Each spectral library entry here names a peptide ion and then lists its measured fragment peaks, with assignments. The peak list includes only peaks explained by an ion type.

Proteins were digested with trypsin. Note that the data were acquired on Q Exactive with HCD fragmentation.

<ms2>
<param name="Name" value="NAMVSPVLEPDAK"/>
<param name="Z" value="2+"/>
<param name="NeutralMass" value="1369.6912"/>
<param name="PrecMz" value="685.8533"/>
<m_z>102.06 104.05 129.10 147.11 158.09 186.09 203.12 218.15 231.12 289.13 300.10 317.13 318.15 416.20 430.23 434.74 439.26 503.23 541.26 559.27 672.36 771.42 868.48 955.51 1054.58 1185.62</m_z>
<y>75 646 145 68 338 504 96 139 56 208 84 999 70 146 670 85 62 64 60 131 146 53 681 934 455 183</y>
<ann>"Imm-E" "Imm-M" "y(1)-H2O" "y(1)" "a(2)" "b(2)" "int(MV-CO)" "y(2)" "int(MV)" "a(3)" "b(3)-NH3" "b(3)" "int(MVS)" "b(4)" "y(4)" "y(8) 2+" "int(PVLE)" "b(5)" "y(5)-H2O" "y(5)" "y(6)" "y(7)" "y(8)" "y(9)" "y(10)" "y(11)"</ann>
</ms2>
Estimated probability: 99%

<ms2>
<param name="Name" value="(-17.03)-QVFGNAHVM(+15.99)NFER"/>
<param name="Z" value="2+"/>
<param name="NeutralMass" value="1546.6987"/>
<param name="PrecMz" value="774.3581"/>
<m_z>110.07 120.08 175.12 304.16 319.14 358.18 415.19 442.72 451.23 474.72 478.24 510.24 529.24 563.77 565.27 567.26 595.77 600.28 637.31 648.31 669.30 709.34 712.31 737.34 742.36 747.38 765.36 765.84 808.41 811.37 836.40 884.43 948.43 955.47 1019.47 1115.49 1190.53 1373.58</m_z>
<y>58 188 163 28 116 60 34 65 42 144 40 64 48 59 73 46 104 167 69 169 107 75 168 191 999 121 81 229 52 141 106 119 154 47 61 107 28 28</y>
<ann>"Imm-H" "Imm-F" "y(1)" "y(2)" "int(FGN)" "b(3)" "b(4)" "y(7)-CH4SO 2+" "y(3)" "y(7) 2+" "y(8)-CH4SO 2+" "y(8) 2+" "b(5)" "y(10)-CH4SO 2+" "y(4)" "y(9) 2+" "y(10) 2+" "b(6)" "y(11)-CH4SO 2+" "y(5)-CH4SO" "y(11) 2+" "a(7)" "y(5)" "b(7)" "p-CH4SO 2+" "y(6)-CH4SO" "p-H2O 2+" "p-NH3 2+" "a(8)" "y(6)" "b(8)" "y(7)-CH4SO" "y(7)" "y(8)-CH4SO" "y(8)" "y(9)-H2O" "y(10)" "b(12)"</ann>
</ms2>
Estimated probability: 99%

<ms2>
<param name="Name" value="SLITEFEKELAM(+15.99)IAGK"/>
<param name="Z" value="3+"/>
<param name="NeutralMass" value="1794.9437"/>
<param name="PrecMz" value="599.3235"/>
<m_z>129.10 130.09 147.11 173.13 186.12 187.14 197.13 201.12 203.10 204.13 215.14 231.10 275.17 277.12 314.21 326.17 344.18 378.17 388.25 488.78 507.21 534.26 535.29 542.33 544.30 553.30 594.83 606.33 626.83 655.42 682.35 709.88 719.41 732.87 741.88 766.42 784.46 789.41 798.42 848.45 912.55 976.55 1041.59 1077.54 1105.59 1252.65</m_z>
<y>80 18 30 999 23 45 30 374 22 122 45 52 112 25 35 34 17 29 46 24 27 18 46 30 15 25 46 92 128 21 56 182 66 31 549 231 28 46 624 80 22 71 18 20 38 25</y>
<ann>"y(1)-H2O" "y(1)-NH3" "y(1)" "a(2)" "y(2)-H2O" "int(IT-CO)" "int(IT-H2O)" "b(2)" "int(TE-CO)" "y(2)" "int(IT)" "int(TE)" "y(3)" "int(EF)" "b(3)" "int(ITE-H2O)" "int(ITE)" "int(TEF)" "y(4)" "y(9) 2+" "int(TEFE)" "int(EFEK)" "y(5)" "y(6)-CH4SO" "b(5)" "y(10) 2+" "y(11)-CH4SO 2+" "y(6)" "y(11) 2+" "y(7)-CH4SO" "y(12)-H2O 2+" "y(13)-CH4SO 2+" "y(7)" "y(13)-H2O 2+" "y(13) 2+" "y(14)-CH4SO 2+" "y(8)-CH4SO" "y(14)-H2O 2+" "y(14) 2+" "y(8)" "y(9)-CH4SO" "y(9)" "y(10)-CH4SO" "b(9)" "y(10)" "y(11)"</ann>
</ms2>
Estimated probability: 99%

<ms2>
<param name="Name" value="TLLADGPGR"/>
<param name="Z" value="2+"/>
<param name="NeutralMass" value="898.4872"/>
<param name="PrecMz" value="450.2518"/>
<m_z>70.07 74.06 86.10 127.09 155.08 157.13 175.12 185.13 187.14 197.13 199.18 215.14 227.18 300.16 328.22 329.19 343.18 386.22 501.24 572.28 685.36</m_z>
<y>51 37 303 50 23 73 63 59 999 11 27 545 18 17 75 24 36 396 209 412 574</y>
<ann>"Imm-P" "a(1)" "Imm-L/I" "int(GP-CO)" "int(GP)" "int(LA-CO)" "y(1)" "int(LA)" "a(2)" "b(2)-H2O" "int(LL-CO)" "b(2)" "int(LL)" "int(LAD)" "b(3)" "y(3)" "y(7) 2+" "y(4)" "y(5)" "y(6)" "y(7)"</ann>
</ms2>
Estimated probability: 99%

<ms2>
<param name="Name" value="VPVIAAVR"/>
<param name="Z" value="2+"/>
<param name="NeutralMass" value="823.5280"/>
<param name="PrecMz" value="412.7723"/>
<m_z>70.07 72.08 86.10 143.12 157.13 169.13 171.11 175.12 185.13 185.17 197.13 213.16 296.20 310.21 345.22 363.24 416.26 529.35 628.41 725.47</m_z>
<y>709 831 999 45 42 357 35 188 35 377 396 150 37 45 37 611 142 375 198 65</y>
<ann>"Imm-P" "Imm-V" "Imm-L/I" "int(AV-CO)" "int(IA-CO)" "a(2)" "int(AV)" "y(1)" "int(IA)" "int(VI-CO)" "b(2)" "int(VI)" "b(3)" "int(PVI)" "y(3)" "y(7) 2+" "y(4)" "y(5)" "y(6)" "y(7)"</ann>
</ms2>
Estimated probability: 99%